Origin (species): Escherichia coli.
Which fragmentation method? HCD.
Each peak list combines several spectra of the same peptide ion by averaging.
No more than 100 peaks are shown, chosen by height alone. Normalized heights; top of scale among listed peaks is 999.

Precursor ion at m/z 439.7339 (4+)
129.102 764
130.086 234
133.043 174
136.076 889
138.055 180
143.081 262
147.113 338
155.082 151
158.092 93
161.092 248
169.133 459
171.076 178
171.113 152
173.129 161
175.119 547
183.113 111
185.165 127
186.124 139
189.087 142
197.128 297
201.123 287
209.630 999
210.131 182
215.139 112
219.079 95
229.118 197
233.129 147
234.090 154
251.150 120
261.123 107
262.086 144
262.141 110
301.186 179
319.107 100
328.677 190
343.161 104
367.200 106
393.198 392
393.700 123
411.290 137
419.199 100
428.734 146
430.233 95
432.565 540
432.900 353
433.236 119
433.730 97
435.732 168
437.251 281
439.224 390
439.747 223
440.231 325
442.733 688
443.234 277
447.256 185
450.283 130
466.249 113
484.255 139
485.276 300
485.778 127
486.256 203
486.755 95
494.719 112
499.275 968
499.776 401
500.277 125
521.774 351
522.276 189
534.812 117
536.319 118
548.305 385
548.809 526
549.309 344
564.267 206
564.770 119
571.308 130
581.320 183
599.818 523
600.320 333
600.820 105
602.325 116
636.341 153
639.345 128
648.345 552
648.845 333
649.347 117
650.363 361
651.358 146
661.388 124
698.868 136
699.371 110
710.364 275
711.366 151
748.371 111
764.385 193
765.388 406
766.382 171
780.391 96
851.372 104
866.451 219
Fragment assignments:
Imm-Y	136.076
y_1-NH3	158.092
y_1	175.119
y_3++	209.630
y_3++ 13C	210.131
a_2	233.129
b_2	261.123
y_6++	367.200
y_12+++	432.565
y_12+++ 13C	432.900
y_12+++ 13C2	433.236
y_7++	435.732
internal THVT	439.224
y_13+++	466.249
y_8++	486.256
y_8++ 13C	486.755
y_14+++	499.275
y_9++	521.774
y_9++ 13C	522.276
y_10++	571.308
y_11++	599.818
y_11++ 13C	600.320
y_11++ 13C2	600.820
y_12-H2O++	639.345
y_12++	648.345
y_12++ 13C	648.845
y_12++ 13C2	649.347
y_13++	698.868
y_13++ 13C	699.371
Suggested sequence: YPVTPGVATHVTDSRR - 0.99
Modified residues: none
Chemical formula: C76H122N24O24
Intensity explained: 38%
Bonds covered: 11 of 15
From protein: Phospho-2-dehydro-3-deoxyheptonate aldolase, Trp-sensitive (aroH, P00887)
Organism: Escherichia coli